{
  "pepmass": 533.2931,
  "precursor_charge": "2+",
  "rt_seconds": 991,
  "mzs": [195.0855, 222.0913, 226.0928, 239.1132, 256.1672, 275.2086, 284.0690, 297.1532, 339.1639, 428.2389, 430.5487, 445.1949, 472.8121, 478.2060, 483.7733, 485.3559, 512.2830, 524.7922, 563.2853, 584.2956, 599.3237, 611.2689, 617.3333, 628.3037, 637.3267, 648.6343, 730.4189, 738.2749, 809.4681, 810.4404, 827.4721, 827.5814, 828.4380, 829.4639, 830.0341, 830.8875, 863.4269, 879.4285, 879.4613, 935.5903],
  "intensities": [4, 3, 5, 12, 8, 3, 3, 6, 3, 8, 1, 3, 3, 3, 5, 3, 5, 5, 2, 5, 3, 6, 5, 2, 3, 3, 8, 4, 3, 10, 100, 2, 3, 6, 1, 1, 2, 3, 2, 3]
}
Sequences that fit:
1. THPLNQSLR (confidence 0.99)
Modified residues: none
Theoretical neutral mass: 1064.5727 Da
Explained intensity: 54%
Cleavages seen: 3 of 8
Protein match: Tetratricopeptide repeat-containing 2OG-Fe(II) oxygenase (CCNA_02909, A0A0H3CAZ9)
Organism: Caulobacter vibrioides
Interpreted peaks: [(239.1132, "b2"), (599.3237, "y5-H2O"), (617.3333, "y5"), (730.4189, "y6"), (809.4681, "y7-H2O"), (810.4404, "y7-NH3"), (827.4721, "y7")]

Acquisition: organism=Caulobacter vibrioides NA1000. The sample: strain: NA1000; material: whole cells. The digest was prepared with trypsin. Data were collected on timsTOF Pro.